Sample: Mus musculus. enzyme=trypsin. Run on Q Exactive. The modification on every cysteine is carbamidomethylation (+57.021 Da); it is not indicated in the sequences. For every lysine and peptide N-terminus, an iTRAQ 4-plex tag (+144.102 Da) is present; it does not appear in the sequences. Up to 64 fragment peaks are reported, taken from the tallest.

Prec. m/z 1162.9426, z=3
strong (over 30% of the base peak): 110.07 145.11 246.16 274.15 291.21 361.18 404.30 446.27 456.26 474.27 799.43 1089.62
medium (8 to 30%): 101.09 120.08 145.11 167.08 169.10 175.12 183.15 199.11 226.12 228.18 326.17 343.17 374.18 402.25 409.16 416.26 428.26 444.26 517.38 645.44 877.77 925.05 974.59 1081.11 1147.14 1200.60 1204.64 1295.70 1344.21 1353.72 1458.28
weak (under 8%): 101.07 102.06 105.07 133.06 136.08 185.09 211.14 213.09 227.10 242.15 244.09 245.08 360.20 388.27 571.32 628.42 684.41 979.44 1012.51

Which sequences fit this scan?
ESLPLDLS[Phospho]DDQSNSKKQDSEIQILK
How sure: 95%

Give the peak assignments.
Imm-Q 101.07 | Imm-E 102.06 | tag ion 145.11 | internal-LP-CO 183.15 | internal-LP 211.14 | internal-IQ 242.15 | internal-DQ 244.09 | a1 246.16 | b1 274.15 | y1 291.21 | internal-PLD 326.17 | b2-H2O 343.17 | b2 361.18 | y2 404.30 | a3 446.27 | b3-H2O 456.26 | b3 474.27 | y3 517.38 | b4 571.32 | y4-NH3 628.42 | y4 645.44 | b5 684.41 | b6 799.43 | y12 2+ 925.05 | y7 974.59 | y15-NH3 2+ 1081.11 | y8 1089.62 | y16 2+ 1147.14 | y17 2+ 1204.64 | y19-H3PO4 2+ 1295.70 | y22-H3PO4 2+ 1458.28